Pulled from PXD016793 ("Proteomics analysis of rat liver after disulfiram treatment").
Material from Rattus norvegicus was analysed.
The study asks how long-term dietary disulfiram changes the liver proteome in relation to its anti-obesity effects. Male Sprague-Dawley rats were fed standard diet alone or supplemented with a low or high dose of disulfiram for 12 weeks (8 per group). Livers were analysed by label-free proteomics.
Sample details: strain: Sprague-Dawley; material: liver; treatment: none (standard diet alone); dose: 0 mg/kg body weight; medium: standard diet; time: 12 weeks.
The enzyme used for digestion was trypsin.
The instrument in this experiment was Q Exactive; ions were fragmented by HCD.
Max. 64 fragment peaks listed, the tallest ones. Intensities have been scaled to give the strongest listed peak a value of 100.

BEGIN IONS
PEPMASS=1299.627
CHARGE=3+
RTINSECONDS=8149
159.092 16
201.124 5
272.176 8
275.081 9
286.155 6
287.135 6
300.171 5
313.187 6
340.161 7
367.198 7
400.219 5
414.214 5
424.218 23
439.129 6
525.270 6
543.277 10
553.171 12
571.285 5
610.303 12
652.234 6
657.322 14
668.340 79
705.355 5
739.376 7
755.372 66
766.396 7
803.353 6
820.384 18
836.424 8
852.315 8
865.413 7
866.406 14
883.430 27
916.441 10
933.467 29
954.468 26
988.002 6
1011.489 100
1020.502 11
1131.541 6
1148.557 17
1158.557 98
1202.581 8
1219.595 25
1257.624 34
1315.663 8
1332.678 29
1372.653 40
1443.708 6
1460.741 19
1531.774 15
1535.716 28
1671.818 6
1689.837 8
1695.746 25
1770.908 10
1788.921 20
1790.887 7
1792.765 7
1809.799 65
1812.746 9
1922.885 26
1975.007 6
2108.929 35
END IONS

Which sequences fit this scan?
1) DLDKANYLSQALQAGTVWINC(+57.02)YDVFGAQSPFGGYK, probability 0.99

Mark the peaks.
- 159.092: Imm-W
- 201.124: a2
- 272.176: int WI-28
- 275.081: int NC(+57.02)
- 286.155: int VW
- 287.135: int SQA
- 300.171: int WI
- 313.187: int QAL
- 367.198: y3
- 400.219: int LSQA
- 414.214: int WIN
- 424.218: y4
- 439.129: int C(+57.02)YD
- 525.270: b5-18
- 543.277: b5
- 553.171: int NC(+57.02)YD
- 571.285: y5
- 610.303: b11^2+
- 657.322: b6
- 668.340: y6
- 755.372: y7
- 766.396: b14^2+
- 803.353: b7-17
- 820.384: b7
- 836.424: b16-18^2+
- 865.413: y8-18
- 866.406: y8-17
- 883.430: y8
- 916.441: b8-17
- 933.467: b8
- 954.468: y9
- 988.002: b18^2+
- 1011.489: y10
- 1020.502: b9
- 1131.541: b10-17
- 1148.557: b10
- 1158.557: y11
- 1219.595: b11
- 1257.624: y12
- 1315.663: b12-17
- 1332.678: b12
- 1372.653: y13
- 1460.741: b13
- 1531.774: b14
- 1535.716: y14
- 1689.837: b16
- 1695.746: y15
- 1770.908: b17-18
- 1788.921: b17
- 1792.765: y16-17
- 1809.799: y16
- 1922.885: y17
- 1975.007: b18

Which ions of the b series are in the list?
b5, b6, b7, b8, b9, b10, b11, b12, b13, b14, b16, b17 and b18.

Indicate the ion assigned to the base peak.
m/z 1011.489 is identified as y10, representing the last 10 residues (GAQSPFGGYK), charge 1+.

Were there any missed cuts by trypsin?
1, C-terminal to K4.